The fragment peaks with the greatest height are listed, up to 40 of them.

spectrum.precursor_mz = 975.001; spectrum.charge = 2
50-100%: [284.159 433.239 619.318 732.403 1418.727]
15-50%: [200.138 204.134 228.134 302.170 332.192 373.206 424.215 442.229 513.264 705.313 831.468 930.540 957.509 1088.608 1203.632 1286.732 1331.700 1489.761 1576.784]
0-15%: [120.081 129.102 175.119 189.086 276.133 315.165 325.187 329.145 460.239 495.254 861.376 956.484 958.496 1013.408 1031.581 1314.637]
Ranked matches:
1. STIASASQDGTVVIWTQGK	0.99
Chemical formula: C84H137N23O30 | Monoisotopic mass: 1947.9902 Da | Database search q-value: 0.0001 | Measured neutral mass: 1947.987 Da
Fragment annotation: 619.318 is y5 | 433.239 is y4 | 1418.727 is y13 | 732.403 is y6 | 284.159 is b3-H2O | 831.468 is y7 | 1203.632 is y11 | 1088.608 is y10 | 1576.784 is y15 | 302.170 is b3 | 204.134 is y2 | 332.192 is y3 | 373.206 is b4 | 513.264 is b6-H2O | 442.229 is b5-H2O | 1489.761 is y14 | 1331.700 is y12 | 930.540 is y8 | 189.086 is b2 | 315.165 is y3-NH3 | 129.102 is y1-H2O | 460.239 is b5 | 1031.581 is y9

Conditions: In terms of species, the sample is from Marchantia polymorpha. The sample: run type: fraction series; material: thallus with rhizoids; pooled conditions: Tak-1, Tak-2, Mpfer-1, Mpmri-1; extract: strong cation exchange fractionation; fraction: SCX fraction 5. Cleavage enzyme: trypsin. Mass spectrometer: Q Exactive Plus. Fragmentation method: HCD.